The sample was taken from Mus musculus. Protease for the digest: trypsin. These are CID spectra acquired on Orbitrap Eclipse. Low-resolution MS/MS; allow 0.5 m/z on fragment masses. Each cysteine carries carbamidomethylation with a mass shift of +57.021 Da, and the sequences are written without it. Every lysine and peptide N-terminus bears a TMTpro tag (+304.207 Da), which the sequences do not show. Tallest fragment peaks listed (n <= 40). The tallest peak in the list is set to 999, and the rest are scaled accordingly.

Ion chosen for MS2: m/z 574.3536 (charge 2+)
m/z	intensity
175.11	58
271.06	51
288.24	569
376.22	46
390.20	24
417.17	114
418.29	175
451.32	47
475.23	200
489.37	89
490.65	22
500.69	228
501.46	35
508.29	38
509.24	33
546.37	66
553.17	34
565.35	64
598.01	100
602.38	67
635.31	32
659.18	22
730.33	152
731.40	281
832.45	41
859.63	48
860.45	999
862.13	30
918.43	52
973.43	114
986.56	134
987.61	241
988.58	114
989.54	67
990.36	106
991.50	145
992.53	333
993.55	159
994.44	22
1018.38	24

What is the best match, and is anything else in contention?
{"IAIEEIR": "secure, 98%"}

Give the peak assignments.
y1 (175.11), y2-NH3 (271.06), y2 (288.24), a1 (390.20), y3 (417.17), b1 (418.29), b2 (489.37), y4 (546.37), parent-H2O^2 (565.35), b3 (602.38), y6 (730.33), b4 (731.40), a5 (832.45), b5 (860.45), b6 (973.43)

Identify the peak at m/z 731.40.
m/z: 731.40 | Ion: b4 | Description: the first 4 residues (IAIE), charge 1+

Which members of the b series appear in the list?
b1, b2, b3, b4, b5 and b6.

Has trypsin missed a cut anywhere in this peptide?
There are none.